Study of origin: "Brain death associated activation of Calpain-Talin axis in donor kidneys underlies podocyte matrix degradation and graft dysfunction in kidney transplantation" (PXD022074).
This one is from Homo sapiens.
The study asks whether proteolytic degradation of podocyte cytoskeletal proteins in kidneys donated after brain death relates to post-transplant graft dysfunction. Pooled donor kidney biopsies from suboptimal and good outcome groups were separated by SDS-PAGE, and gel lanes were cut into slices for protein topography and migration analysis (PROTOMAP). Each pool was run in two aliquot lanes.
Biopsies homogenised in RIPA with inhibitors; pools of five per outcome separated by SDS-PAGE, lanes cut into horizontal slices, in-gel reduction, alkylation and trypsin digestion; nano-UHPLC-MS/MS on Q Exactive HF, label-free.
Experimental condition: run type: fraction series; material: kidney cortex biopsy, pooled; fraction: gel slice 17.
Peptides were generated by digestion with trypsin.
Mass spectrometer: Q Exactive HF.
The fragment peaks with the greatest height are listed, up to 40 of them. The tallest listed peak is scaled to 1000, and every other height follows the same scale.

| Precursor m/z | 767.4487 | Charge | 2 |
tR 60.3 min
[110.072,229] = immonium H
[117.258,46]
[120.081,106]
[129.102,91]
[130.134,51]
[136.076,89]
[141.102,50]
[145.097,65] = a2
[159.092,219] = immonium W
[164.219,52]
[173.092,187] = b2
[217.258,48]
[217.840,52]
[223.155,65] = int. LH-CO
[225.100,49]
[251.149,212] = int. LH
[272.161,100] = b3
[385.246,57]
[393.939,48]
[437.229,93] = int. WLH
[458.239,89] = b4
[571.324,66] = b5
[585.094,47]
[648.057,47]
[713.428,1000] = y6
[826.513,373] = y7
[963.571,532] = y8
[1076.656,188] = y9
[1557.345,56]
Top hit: TAVWLHIPILQSR
Chance of being right: 0.99
PTMs: none | Theoretical neutral mass: 1532.8827 Da | Backbone bonds with an ion: 6 of 12 | Protein match: Nucleoside diphosphate-linked moiety X motif 6 (NUDT6, P53370) | Precursor neutral mass: 1532.883 Da